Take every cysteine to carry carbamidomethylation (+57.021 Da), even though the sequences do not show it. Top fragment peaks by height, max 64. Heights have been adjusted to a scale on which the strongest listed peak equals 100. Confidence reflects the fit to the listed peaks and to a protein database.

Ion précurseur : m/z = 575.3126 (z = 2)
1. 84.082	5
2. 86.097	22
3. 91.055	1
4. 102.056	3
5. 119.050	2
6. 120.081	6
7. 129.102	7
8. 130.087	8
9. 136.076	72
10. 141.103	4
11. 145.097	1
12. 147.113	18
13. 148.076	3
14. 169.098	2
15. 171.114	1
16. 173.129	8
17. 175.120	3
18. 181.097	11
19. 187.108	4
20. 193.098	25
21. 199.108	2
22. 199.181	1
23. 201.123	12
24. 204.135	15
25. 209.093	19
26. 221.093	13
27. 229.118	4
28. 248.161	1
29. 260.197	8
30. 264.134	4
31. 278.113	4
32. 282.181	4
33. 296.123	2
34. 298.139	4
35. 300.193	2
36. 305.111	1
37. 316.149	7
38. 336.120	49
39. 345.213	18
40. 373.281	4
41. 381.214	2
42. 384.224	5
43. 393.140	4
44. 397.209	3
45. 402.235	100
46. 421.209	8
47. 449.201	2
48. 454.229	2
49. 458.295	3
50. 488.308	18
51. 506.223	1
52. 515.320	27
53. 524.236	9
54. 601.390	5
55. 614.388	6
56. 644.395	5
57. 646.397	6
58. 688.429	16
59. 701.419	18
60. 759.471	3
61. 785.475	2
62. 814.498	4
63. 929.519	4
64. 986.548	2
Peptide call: no peptide assigned

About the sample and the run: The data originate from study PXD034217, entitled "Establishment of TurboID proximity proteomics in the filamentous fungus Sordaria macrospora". The biological source of the sample is Sordaria macrospora. Sample conditions: material: mycelium; medium: Sordaria Westergaard's medium with 50 nM biotin and 40 mg/L arginine; time: 4 days growth; treatment: biotin boost 10 µM, 30 min; extract: biotin affinity purification (Strep-Tactin). The proteins had been digested by trypsin. Acquired on Q Exactive HF. Charge deconvolution was applied to those fragments whose charge was readable.